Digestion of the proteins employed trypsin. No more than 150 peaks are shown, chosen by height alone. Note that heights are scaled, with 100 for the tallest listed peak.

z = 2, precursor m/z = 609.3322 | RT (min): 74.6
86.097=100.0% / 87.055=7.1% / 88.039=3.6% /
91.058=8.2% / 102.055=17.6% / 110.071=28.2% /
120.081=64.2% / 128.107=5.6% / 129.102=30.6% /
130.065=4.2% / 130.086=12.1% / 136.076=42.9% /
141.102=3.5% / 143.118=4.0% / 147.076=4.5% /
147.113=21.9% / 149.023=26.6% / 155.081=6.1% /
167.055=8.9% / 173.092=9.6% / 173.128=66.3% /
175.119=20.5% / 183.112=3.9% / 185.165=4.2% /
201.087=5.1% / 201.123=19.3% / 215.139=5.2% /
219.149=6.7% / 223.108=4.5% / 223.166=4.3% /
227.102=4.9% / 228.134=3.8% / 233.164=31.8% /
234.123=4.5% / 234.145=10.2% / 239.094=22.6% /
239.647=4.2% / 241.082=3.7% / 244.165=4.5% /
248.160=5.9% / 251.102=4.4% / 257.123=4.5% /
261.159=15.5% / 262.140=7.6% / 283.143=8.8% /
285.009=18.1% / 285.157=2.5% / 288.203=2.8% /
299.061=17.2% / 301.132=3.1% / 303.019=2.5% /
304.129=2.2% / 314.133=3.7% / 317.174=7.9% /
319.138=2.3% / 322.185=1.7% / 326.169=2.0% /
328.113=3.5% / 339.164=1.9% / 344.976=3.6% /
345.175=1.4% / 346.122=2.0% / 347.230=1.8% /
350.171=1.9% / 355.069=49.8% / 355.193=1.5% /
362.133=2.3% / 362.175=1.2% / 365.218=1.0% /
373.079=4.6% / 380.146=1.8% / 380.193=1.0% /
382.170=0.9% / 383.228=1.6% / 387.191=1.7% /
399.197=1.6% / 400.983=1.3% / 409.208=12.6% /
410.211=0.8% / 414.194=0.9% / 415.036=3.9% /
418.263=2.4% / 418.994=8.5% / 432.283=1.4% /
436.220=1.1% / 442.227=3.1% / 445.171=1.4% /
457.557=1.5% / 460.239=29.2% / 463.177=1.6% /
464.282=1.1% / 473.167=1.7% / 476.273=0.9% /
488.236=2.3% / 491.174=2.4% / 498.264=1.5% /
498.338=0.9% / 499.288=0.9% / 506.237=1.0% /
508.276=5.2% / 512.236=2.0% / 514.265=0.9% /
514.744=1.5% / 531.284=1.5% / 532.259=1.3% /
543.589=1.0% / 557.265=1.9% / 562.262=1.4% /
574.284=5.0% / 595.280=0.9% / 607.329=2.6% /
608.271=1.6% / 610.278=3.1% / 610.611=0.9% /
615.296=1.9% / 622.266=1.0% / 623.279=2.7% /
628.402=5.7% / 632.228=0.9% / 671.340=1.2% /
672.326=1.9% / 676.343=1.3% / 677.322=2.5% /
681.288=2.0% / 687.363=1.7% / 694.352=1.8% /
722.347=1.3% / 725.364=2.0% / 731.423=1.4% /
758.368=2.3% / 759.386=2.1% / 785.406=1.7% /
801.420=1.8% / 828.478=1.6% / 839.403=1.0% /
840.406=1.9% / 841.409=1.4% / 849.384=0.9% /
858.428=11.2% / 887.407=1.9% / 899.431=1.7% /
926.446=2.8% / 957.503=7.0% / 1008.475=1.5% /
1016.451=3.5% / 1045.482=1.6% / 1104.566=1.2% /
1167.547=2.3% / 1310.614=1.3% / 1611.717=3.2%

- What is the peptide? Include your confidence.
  {"IFVGNLNPESK": 0.99}

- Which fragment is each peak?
  y1+ 147.113
y2+ 234.145
y4+ 460.239
y5+ 574.284
y6+ 687.363
y7+ 801.420
y8+ 858.428
y9+ 957.503
y10+ 1104.566
b2+ 261.159
b5+ 531.284
y1-H2O+ 129.102
y1-NH3+ 130.086
y3-H2O+ 345.175
y4-H2O+ 442.227
y5-NH3+ 557.265
b5-NH3+ 514.265
a2+ 233.164
internal GNL 285.157
internal PES 314.133
internal GNLN 399.197
imm L/I 86.097
imm N 87.055
imm E 102.055
imm F 120.081

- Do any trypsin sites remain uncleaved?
  Count: 0.

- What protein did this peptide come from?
  Putative rna binding motif protein 4,lark (G4V7B4), residues 4 to 14.

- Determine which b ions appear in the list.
  b2 and b5.

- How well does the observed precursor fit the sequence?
  A theoretical m/z of 609.3299 puts the error at +3.8 ppm.